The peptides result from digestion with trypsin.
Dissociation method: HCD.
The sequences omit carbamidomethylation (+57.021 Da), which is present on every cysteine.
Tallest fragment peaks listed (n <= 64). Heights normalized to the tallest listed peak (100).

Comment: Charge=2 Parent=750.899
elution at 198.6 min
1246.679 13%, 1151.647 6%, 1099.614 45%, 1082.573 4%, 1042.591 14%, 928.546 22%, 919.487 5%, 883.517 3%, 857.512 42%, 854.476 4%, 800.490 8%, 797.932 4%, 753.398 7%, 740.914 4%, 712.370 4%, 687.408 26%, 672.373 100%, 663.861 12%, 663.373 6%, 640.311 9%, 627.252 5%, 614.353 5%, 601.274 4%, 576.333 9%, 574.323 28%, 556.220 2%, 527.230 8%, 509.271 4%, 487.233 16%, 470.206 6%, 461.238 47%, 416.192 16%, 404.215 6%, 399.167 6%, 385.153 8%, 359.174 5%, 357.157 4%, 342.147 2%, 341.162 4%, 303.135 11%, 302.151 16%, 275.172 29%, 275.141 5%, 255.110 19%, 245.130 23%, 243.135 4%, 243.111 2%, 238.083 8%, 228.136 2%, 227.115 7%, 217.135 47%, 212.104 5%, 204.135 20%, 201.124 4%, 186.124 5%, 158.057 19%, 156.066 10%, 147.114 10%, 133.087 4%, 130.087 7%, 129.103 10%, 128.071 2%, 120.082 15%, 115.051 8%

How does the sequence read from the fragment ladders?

Precursor m/z = 750.899, charge = 2+, neutral mass = 1499.783 Da.

y series (read from the C-terminus; start 19.018, water plus a proton):
y1 147.114: +128.096 = K
y2 204.135: +57.021 = G
y3 275.172: +71.037 = A
y4 404.215: +129.043 = E
y5 461.238: +57.023 = G
y6 574.323: +113.085 = L/I
y7 687.408: +113.085 = L/I
y8 800.490: +113.082 = L/I
y9 857.512: +57.022 = G
y10 928.546: +71.034 = A
y11 1042.591: +114.045 = N
y12 1099.614: +57.023 = G
y13 1246.679: +147.065 = F
Last y -> MH+ (whole peptide): 254.11 = a gap that this step does not resolve

Reading the b ions from the N-terminus, with a proton (1.007) as the start:
b1 158.057: +157.050 = N with the terminal +43.01
b2 255.110: +97.053 = P

The assignment is (carb)-NPFGNAGLLLGEAGK, and calculation gives its mass as 1499.773 Da. Note that the steps do not separate L from I.

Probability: 99%
Fragment matches: 120.082 = F immonium, 129.103 = y(1)-H2O, 130.087 = y(1)-NH3, 147.114 = y(1), 158.057 = b(1), 186.124 = y(2)-H2O, 204.135 = y(2), 217.135 = int PF-CO, 227.115 = a(2), 238.083 = b(2)-NH3, 243.111 = int GNA, 245.130 = int PF, 255.110 = b(2), 275.172 = y(3), 302.151 = int PFG, 385.153 = b(3)-NH3, 404.215 = y(4), 416.192 = int PFGN, 461.238 = y(5), 487.233 = int PFGNA, 556.220 = b(5)-NH3, 574.323 = y(6), 627.252 = b(6)-NH3, 663.373 = y(14)-H2O^2+, 663.861 = y(14)-NH3^2+, 672.373 = y(14)^2+, 687.408 = y(7), 800.490 = y(8), 857.512 = y(9), 928.546 = y(10), 1042.591 = y(11), 1099.614 = y(12), 1246.679 = y(13)